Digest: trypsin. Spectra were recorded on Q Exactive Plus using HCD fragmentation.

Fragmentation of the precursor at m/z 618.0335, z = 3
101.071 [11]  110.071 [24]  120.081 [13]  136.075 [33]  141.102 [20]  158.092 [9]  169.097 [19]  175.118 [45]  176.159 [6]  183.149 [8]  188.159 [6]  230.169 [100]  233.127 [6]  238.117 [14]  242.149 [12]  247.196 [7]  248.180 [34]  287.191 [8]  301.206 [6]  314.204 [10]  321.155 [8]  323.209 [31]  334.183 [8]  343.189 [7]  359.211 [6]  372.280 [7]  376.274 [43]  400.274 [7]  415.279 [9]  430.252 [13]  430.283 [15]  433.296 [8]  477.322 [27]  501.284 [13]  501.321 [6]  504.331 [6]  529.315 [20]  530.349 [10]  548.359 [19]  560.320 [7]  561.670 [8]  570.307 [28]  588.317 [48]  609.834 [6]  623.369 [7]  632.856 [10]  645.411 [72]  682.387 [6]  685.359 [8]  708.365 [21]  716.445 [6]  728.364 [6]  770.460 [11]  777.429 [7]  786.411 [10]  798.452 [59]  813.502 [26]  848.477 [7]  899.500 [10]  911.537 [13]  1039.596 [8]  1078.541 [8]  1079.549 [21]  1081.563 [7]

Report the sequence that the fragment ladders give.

Neutral precursor mass: 1851.079 Da, from m/z 618.0335 at charge 3+.

y ions: C-terminus first, starting mass water plus a proton (19.018):
y1 376.274: +357.256 = K(+229.16)
y2 477.322: +101.048 = T
y3 548.359: +71.037 = A
y4 645.411: +97.052 = P
y5 716.445: +71.034 = A
y6 813.502: +97.057 = P
From the last y ion to the whole peptide (MH+): 1038.58 = a gap, left open

b fragments, read from the N-terminus, starting with one proton (1.007):
b1 301.206: +300.199 = A with the terminal +229.16
b2 430.252: +129.046 = E
b3 501.284: +71.032 = A
b4 588.317: +87.033 = S
b6 798.452: +210.135 = possibly L/I + P (order not shown)
b7 911.537: +113.085 = L/I
b8 1039.596: +128.059 = Q

Reading, N- to C-terminus: [TMT6plex]-AEAS[gap 210.135]LQPAPATK[TMT6plex] (unresolved stretches are given as masses). Leu and Ile weigh the same, so both are written L.

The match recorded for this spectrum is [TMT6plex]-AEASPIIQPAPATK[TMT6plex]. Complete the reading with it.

PI weighs 210.137, for the gap of 210.135.
Its calculated mass is 1851.087 Da, and the precursor gives 1851.079.

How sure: 99%
Ions assigned: 376.274 y1 +K[TMT6plex], 477.322 y2 +T, 548.359 y3 +A, 645.411 y4 +P, 323.209 y4 2+, 716.445 y5 +A, 813.502 y6 +P, 301.206 b1 +[TMT6plex]-A, 430.252 b2 +E, 501.284 b3 +A, 588.317 b4 +S, 798.452 b6 +PI, 911.537 b7 +I, 1039.596 b8 +Q, 530.349 y3-H2O, 314.204 y4-H2O 2+, 570.307 b4-H2O, 560.320 a4, 770.460 a6, 141.102 internal PA-CO, 169.097 internal PA, 242.149 internal IQ, 101.071 imm(Q), 230.169 intact tag